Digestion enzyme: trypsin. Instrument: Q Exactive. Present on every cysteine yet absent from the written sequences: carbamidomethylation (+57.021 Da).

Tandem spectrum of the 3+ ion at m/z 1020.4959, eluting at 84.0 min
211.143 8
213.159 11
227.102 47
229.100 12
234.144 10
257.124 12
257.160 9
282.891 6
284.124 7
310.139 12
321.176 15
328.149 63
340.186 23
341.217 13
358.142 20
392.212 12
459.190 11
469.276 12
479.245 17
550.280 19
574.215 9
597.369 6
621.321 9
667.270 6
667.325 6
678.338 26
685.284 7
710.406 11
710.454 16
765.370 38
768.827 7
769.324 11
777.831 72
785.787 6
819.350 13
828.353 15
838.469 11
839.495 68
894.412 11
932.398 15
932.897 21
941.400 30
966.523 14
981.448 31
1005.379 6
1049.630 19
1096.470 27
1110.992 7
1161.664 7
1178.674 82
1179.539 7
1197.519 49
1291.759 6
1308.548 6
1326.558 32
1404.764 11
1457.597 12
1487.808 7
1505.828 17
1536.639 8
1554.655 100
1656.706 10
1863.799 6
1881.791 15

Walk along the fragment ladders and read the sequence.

The uncharged mass of the precursor at m/z 1020.4959 (3+) is 3058.466 Da.

Beginning at water plus a proton (19.018), read the y ions from the C-terminus:
y2 234.144: +215.126 = a gap (could be K + S, in either order)
y3 321.176: +87.032 = S
y4 392.212: +71.036 = A
y5 479.245: +87.033 = S
y6 550.280: +71.035 = A
y7 621.321: +71.041 = A
y8 678.338: +57.017 = G
y9 765.370: +87.032 = S
y10 894.412: +129.042 = E
y11 981.448: +87.036 = S
y12 1096.470: +115.022 = D
y13 1197.519: +101.049 = T
y14 1326.558: +129.039 = E
y15 1457.597: +131.039 = M
y16 1554.655: +97.058 = P
y? 1881.791: +327.136 = an unresolved gap
Beyond the last y ion, up to the whole peptide (MH+): 1177.68 = an unresolved gap

b ions read from the N-terminal end; the starting point is a proton (1.007):
b2 213.159: +212.152 = a gap (could be L/I + V, in either order)
b3 341.217: +128.058 = Q
b4 469.276: +128.059 = Q
b5 597.369: +128.093 = K
b6 710.454: +113.085 = L/I
b7 839.495: +129.041 = E
b9 1049.630: +210.135 = a gap (could be L/I + P, in either order)
b10 1178.674: +129.044 = E
b12 1404.764: +226.090 = a gap (could be E + P, in either order)
b13 1505.828: +101.064 = T

Combined: [gap 212.152]QQKLE[gap 210.135]E[gap 226.090]TPMETDSESGAASAS[gap 215.126]. These steps give only the mass of each gap. L stands for leucine or isoleucine, which have the same mass.

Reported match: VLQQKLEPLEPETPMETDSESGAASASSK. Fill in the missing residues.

VL weighs 212.152, for the gap of 212.152.
PL weighs 210.137, for the gap of 210.135.
PE weighs 226.095, for the gap of 226.090.
SK weighs 215.127, for the gap of 215.126.
Its calculated mass is 3058.465 Da, and the precursor gives 3058.466.

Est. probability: 99%
Annotated peaks: 211.14 (PL internal) | 213.16 (b2+) | 227.10 (EP internal) | 229.10 (PM internal) | 234.14 (y2+) | 257.12 (QQ internal) | 257.16 (QK internal) | 310.14 (PET-H2O internal) | 321.18 (y3+) | 328.15 (PET internal) | 340.19 (LEP internal) | 341.22 (b3+) | 358.14 (PME internal) | 392.21 (y4+) | 459.19 (ETPM internal) | 469.28 (b4+) | 479.25 (y5+) | 550.28 (y6+) | 574.22 (PMETD internal) | 597.37 (b5+) | 621.32 (y7+) | 667.33 (PLEPET internal) | 678.34 (y8+) | 685.28 (PETPME internal) | 710.45 (b6+) | 765.37 (y9+) | 768.83 (y16-H2O++) | 769.32 (y16-NH3++) | 777.83 (y16++) | 819.35 (y17-H2O++) | 828.35 (y17++) | 839.50 (b7+) | 894.41 (y10+) | 932.40 (y19-H2O++) | 932.90 (y19-H2O++ M+1) | 941.40 (y19++) | 981.45 (y11+) | 1049.63 (b9+) | 1096.47 (y12+) | 1110.99 (y22++) | 1178.67 (b10+) | 1197.52 (y13+) | 1308.55 (y14-H2O+) | 1326.56 (y14+) | 1404.76 (b12+) | 1457.60 (y15+) | 1487.81 (b13-H2O+) | 1505.83 (b13+) | 1536.64 (y16-H2O+) | 1554.66 (y16+) | 1863.80 (y19-H2O+) | 1881.79 (y19+)